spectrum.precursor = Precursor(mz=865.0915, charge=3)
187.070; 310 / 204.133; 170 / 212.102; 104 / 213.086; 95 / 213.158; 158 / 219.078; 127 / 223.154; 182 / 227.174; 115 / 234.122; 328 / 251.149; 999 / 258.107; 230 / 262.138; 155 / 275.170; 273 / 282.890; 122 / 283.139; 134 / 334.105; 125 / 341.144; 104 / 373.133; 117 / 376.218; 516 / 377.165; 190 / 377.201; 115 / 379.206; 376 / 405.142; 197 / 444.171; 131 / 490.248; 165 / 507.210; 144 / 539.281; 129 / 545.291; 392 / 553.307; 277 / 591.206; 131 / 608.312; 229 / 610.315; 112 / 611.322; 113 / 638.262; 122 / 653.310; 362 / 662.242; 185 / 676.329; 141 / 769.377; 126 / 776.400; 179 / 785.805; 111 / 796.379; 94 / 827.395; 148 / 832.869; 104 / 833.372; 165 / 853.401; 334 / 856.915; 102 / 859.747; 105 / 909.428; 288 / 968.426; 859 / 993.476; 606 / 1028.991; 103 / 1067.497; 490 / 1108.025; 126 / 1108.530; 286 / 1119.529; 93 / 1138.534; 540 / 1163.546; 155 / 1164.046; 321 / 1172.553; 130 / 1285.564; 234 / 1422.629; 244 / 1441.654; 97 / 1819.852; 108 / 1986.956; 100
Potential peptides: {"LHQSAAPAPNALSTDKDAEMPATEK": 0.90}
PTMs: none
Chemical formula: C109H177N31O40S
Theoretical neutral mass: 2592.2490 Da
Bonds covered: 11 of 24
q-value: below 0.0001
Protein's organism: Sparus aurata
Neutral mass: 2592.253 Da
Order not shown by the fragments: S4-A5, P7-A8, P9-L12, S13-D15, K16-E19, P21-A22, T23-K25
Labelled peaks:
| m/z | ion |
|---|---|
| 223.15 | a2 |
| 251.15 | b2 |
| 283.14 | int. APN |
| 377.20 | y3 |
| 379.21 | b3 |
| 545.29 | y5 |
| 608.31 | b6 |
| 676.33 | y6 |
| 776.40 | b8 |
| 827.40 | y24^3+ |
| 909.43 | y17^2+ |
| 993.48 | y19^2+ |
| 1028.99 | y20^2+ |
| 1108.03 | y22^2+ |
| 1108.53 | y22^2+ iso1 |
| 1119.53 | y10 |
| 1163.55 | y23-17^2+ |
| 1164.05 | y23-17^2+ iso1 |
| 1422.63 | y13 |
Probably mixed in: GEADAM(+15.99)AVDGGEAYTAGK, charge 2, m/z 864.87; its peaks: b2 187.07, y2 204.13, b3 258.11, y3 275.17, b4 373.13, y4 376.22, b5 444.17, y5 539.28, b6 591.21, y6 610.32, b7 662.24, y8 796.38, y9 853.40, y10 968.43, y11 1067.50, y12 1138.53, y13 1285.56

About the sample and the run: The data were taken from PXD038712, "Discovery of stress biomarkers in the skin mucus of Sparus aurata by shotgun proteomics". The sample was sourced from Sparus aurata. The sample: material: skin mucus; treatment: hypoxia. Protease for the digest: trypsin. The measurements were made on Q Exactive.